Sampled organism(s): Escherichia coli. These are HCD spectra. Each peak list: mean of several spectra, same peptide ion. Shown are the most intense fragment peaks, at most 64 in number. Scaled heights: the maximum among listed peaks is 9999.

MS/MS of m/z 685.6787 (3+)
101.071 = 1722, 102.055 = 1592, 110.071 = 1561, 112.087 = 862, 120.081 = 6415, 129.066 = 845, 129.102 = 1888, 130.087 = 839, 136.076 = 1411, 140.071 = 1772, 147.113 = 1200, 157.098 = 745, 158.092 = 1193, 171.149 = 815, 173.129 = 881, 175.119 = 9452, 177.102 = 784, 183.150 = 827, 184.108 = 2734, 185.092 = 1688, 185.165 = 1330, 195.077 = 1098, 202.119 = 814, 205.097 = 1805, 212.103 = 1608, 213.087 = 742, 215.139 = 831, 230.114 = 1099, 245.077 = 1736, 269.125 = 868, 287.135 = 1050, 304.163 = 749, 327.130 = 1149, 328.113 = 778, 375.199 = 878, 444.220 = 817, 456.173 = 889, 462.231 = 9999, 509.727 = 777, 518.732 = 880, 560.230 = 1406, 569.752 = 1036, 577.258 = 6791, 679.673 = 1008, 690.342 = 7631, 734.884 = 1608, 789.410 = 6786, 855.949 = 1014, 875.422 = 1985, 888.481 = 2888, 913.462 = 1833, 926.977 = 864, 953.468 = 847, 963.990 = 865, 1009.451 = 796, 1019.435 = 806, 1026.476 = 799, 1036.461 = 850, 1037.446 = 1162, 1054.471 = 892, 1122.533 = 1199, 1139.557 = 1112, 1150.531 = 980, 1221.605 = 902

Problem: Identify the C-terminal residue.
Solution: Arginine (R)

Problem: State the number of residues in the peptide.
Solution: Residue count: 19.

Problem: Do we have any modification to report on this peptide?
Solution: Yes, as follows: a sodium ion in place of a proton on E4.

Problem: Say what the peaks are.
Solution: 101.071 [a1], 102.055 [imm(E)], 112.087 [imm(R-NH3)], 158.092 [y1-NH3], 175.119 [y1], 202.119 [a2], 212.103 [b2-H2O], 213.087 [b2-NH3], 215.139 [int LT], 230.114 [b2], 287.135 [y2-NH3], 304.163 [y2], 327.130 [b3-H2O], 328.113 [b3-NH3], 375.199 [y3], 444.220 [y4-H2O], 462.231 [y4], 560.230 [y5-NH3], 577.258 [y5], 679.673 [prec-H2O+++], 690.342 [y6], 789.410 [y7], 855.949 [y16++], 888.481 [y8], 913.462 [y17++], 963.990 [y18++], 1026.476 [a10], 1036.461 [b10-H2O], 1037.446 [b10-NH3], 1054.471 [b10], 1150.531 [b11-NH3]

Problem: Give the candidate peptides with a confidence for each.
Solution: QTDELTGLSSLVVLDSAER, carrying a sodium ion in place of a proton (+21.982 Da) at an undetermined site
Confidence: almost certain

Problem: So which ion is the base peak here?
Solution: At m/z 462.231: y4, corresponding to the last 4 residues (SAER), charge 1+.

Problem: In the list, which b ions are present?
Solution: b2 and b10.